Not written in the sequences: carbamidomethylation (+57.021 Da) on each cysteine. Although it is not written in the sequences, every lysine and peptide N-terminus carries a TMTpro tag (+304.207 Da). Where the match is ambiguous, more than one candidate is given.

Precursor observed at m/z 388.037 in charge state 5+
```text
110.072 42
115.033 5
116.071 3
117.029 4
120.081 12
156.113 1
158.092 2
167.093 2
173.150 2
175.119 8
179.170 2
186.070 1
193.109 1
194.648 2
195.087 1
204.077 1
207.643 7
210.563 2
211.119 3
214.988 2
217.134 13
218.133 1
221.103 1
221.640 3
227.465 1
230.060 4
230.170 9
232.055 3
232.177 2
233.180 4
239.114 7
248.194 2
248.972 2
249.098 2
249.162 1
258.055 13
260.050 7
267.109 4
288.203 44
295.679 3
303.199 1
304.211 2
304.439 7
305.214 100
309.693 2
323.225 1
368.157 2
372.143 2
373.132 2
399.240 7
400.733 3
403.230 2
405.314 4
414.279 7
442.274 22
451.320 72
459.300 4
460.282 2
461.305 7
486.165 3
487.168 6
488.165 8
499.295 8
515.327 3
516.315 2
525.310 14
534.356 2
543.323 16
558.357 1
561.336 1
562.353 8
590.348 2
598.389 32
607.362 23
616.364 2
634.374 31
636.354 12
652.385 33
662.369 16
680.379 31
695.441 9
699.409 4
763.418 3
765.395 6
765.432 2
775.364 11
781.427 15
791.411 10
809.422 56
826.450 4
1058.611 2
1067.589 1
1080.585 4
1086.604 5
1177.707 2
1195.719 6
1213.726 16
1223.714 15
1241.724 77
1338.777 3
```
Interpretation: HTHEKPFK, probability 0.99
Mods: only the fixed ones
Theoretical neutral mass: 1935.1512 Da
Residues whose order the peaks leave open: none
Interpreted peaks:
110.072 → imm(H)
120.081 → imm(F)
211.119 → int TH-CO
221.103 → int TH-H2O
221.640 → b1 2+
227.465 → b3 3+
239.114 → int TH
249.098 → int HE-H2O
267.109 → int HE
305.214 → tag ion
368.157 → int THE
414.279 → a1
442.274 → b1
451.320 → y1
515.327 → a2
525.310 → b2-H2O
534.356 → int EK-CO
543.323 → b2
562.353 → int EK
598.389 → y2
652.385 → a3
662.369 → b3-H2O
680.379 → b3
695.441 → y3
699.409 → int HEK
781.427 → a4
791.411 → b4-H2O
809.422 → b4
1213.726 → a5
1223.714 → b5-H2O
1241.724 → b5
1338.777 → b6

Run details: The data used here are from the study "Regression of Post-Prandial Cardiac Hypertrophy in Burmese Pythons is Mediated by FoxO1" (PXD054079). The sample was obtained from Python bivittatus. Recorded for this sample: material: heart ventricle tissue; mixed: pooled feeding timepoints (TMT multiplex). The peptides result from digestion with trypsin. The instrument used was Q Exactive HF-X. Multiply charged fragments may be listed at their singly charged m/z, since the data were charge-deconvoluted.